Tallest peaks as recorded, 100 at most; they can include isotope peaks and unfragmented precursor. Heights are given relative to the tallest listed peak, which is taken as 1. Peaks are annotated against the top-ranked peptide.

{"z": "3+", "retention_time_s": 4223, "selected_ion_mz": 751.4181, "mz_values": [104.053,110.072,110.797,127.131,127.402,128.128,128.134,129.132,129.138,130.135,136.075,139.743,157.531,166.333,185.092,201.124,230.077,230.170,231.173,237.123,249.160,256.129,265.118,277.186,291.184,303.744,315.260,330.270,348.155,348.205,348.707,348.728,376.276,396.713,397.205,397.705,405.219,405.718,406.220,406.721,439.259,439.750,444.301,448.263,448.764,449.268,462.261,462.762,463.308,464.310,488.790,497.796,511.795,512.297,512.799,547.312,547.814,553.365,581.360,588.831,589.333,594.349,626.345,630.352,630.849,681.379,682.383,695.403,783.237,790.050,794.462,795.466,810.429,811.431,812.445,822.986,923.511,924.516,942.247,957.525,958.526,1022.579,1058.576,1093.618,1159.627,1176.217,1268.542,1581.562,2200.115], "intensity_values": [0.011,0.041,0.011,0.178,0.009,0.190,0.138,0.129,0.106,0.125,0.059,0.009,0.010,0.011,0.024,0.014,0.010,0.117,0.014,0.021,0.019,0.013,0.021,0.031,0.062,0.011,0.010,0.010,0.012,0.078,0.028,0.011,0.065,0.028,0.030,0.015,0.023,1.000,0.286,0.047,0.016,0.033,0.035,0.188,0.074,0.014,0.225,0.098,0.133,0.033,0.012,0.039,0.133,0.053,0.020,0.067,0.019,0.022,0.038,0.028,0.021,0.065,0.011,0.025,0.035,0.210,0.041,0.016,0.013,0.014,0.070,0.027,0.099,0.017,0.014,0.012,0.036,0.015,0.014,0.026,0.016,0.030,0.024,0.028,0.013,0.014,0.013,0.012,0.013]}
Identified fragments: y1 376.276; y2 463.308; y3 594.349; y4 681.379; y5 794.462; y6 957.525; y7 1058.576; y8 1159.627; b2 444.301; b3 581.360; b3++ 291.184; b4 695.403; b4++ 348.205; b5 810.429; b5++ 405.718; b6 923.511; b6++ 462.261; b7 1022.579; b7++ 511.795; b8 1093.618; b8++ 547.312; b5-H2O++ 396.713; b5-NH3++ 397.205; b9-H2O++ 588.831; a1 315.260; a3 553.365; int. LS 201.124; int. ND 230.077; int. TY-CO 237.123; int. TY 265.118; imm(M) 104.053; imm(H) 110.072; imm(Y) 136.075; tag ion 230.170; tag reporter 127.131; tag reporter 128.128; tag reporter 128.134; tag reporter 129.132; tag reporter 129.138; tag reporter 130.135; tag ion isotope 231.173; b4++ isotope 348.707; b5-NH3++ isotope 397.705; b5++ isotope 406.220; b5++ 2nd isotope 406.721; b6++ isotope 462.762; y2 isotope 464.310; b7++ isotope 512.297; b7++ 2nd isotope 512.799; b8++ isotope 547.814; b9-H2O++ isotope 589.333; y4 isotope 682.383; y5 isotope 795.466; b5 isotope 811.431; b6 isotope 924.516; y6 isotope 958.526
Peptide: [TMT6plex]-LTHNDIVATTYLSMSK[TMT6plex] [99%]
PTMs: a TMT 6/10/11-plex tag on the N-terminus and a TMT 6/10/11-plex tag on K16
Calculated mass: 2251.2288 Da
Intensity explained: 85%
Backbone bonds with an ion: 14 of 15

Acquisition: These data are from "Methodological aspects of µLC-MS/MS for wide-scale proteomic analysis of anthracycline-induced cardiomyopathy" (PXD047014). The sample is from Oryctolagus cuniculus. LV myocardium lysed in SDC/urea, TCEP/MMTS, acetone precipitation, Lys-C/trypsin digestion, TMT 10-plex labelling and pooling, high-pH reversed-phase fractionation, microflow (HALO C18, 1 mm) or nanoflow LC on Q Exactive Plus, positive mode MS2. Sample details: strain: New Zealand White; material: left ventricular myocardium; tmt channels: daunorubicin-treated and saline control, 3 animals each. Digested with trypsin. Method used for fragmentation: HCD.